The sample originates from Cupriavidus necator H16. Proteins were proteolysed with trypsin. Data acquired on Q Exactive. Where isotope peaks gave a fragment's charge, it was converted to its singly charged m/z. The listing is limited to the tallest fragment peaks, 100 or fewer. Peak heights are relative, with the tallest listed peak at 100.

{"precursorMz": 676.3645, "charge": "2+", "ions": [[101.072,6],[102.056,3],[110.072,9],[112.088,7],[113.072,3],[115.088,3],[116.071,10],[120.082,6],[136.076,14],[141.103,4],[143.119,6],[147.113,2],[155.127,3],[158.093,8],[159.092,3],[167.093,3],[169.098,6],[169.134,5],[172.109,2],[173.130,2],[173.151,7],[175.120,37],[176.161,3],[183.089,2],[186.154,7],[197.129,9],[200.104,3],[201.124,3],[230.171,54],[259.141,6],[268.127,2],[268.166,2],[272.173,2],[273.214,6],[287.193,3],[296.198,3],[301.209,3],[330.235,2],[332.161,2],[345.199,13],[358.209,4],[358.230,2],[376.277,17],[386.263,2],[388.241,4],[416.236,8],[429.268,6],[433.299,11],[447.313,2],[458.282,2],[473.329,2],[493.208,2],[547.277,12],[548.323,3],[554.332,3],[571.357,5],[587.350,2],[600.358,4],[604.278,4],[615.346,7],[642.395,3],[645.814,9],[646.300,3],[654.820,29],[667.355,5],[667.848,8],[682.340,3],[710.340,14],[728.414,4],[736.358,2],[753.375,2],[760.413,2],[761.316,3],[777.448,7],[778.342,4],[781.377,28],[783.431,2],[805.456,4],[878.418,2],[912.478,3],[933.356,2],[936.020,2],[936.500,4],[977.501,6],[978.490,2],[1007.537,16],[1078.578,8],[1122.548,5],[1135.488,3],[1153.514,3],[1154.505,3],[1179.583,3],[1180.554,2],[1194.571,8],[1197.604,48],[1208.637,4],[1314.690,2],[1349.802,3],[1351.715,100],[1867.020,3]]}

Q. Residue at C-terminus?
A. That is arginine (R).

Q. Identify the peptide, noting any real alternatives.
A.
  (+229.16)-DAMYAPVVTR, probability 99%

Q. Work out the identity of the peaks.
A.
* 112.088 = Imm-R-NH3
* 136.076 = Imm-Y
* 158.093 = y1-NH3
* 175.120 = y1
* 230.171 = whole tag
* 259.141 = y2-NH3
* 268.166 = internal-APV
* 296.198 = internal-PVV
* 332.161 = internal-YAP
* 345.199 = b1
* 358.209 = y3-NH3
* 388.241 = a2
* 416.236 = b2
* 547.277 = b3
* 554.332 = y5-NH3
* 571.357 = y5
* 642.395 = y6
* 667.848 = p-NH3(2+)
* 710.340 = b4
* 781.377 = b5
* 805.456 = y7
* 936.500 = y8
* 977.501 = b7
* 1007.537 = y9

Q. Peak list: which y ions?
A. y1, y5, y6, y7, y8 and y9.

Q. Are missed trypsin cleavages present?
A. Missed cleavages: none.

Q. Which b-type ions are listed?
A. b1, b2, b3, b4, b5 and b7.